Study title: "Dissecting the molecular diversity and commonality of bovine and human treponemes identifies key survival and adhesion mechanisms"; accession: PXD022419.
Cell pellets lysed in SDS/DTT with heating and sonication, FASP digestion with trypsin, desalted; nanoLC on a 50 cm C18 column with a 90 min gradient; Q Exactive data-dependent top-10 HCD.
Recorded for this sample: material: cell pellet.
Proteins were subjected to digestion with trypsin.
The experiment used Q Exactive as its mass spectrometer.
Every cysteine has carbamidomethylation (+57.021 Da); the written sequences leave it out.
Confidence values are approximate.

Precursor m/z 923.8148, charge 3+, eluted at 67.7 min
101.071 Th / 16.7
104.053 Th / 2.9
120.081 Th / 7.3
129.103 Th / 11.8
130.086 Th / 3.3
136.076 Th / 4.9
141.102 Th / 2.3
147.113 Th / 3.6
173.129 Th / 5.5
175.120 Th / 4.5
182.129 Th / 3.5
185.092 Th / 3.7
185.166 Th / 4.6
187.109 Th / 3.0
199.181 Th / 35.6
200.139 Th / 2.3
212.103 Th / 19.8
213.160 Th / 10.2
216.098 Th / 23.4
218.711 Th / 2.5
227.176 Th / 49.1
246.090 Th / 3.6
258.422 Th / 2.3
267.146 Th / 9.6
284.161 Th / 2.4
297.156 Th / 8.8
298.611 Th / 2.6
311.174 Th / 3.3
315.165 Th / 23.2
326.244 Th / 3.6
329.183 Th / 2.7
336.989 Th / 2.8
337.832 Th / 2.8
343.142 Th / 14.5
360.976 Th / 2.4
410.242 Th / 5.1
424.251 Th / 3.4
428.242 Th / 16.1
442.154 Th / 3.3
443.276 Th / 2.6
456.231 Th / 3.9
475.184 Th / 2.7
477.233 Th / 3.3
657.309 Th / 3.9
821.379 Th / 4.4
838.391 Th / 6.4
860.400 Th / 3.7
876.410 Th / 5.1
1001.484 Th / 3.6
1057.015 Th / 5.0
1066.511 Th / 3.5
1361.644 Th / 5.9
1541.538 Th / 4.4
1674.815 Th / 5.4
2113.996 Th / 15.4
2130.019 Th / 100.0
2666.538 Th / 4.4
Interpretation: ILVSQVPGGMLSNLENQLRDQGASDK
Posterior probability: 0.90
Chemical formula: C116H197N35O41S
Theoretical neutral mass: 2768.4127 Da
Error: +3.6 ppm
Protein match: Oxaloacetate decarboxylase alpha chain (oadA, A0A0B7GW12)
Peak identities: 147.113 -> y1, 477.233 -> y5, 876.410 -> y8, 1674.815 -> y15, 2130.019 -> y20, 227.176 -> b2, 326.244 -> b3, 129.103 -> y1-H2O, 130.086 -> y1-NH3, 1057.015 -> y20-NH3^2, 199.181 -> a2, 185.166 -> int(LV-CO), 187.109 -> int(VS), 212.103 -> int(PGG), 213.160 -> int(LV), 216.098 -> int(SQ), 246.090 -> int(GGM), 297.156 -> int(VSQ-H2O), 311.174 -> int(VPGG), 315.165 -> int(VSQ), 343.142 -> int(PGGM), 456.231 -> int(PGGML), 101.071 -> immonium Q, 104.053 -> immonium M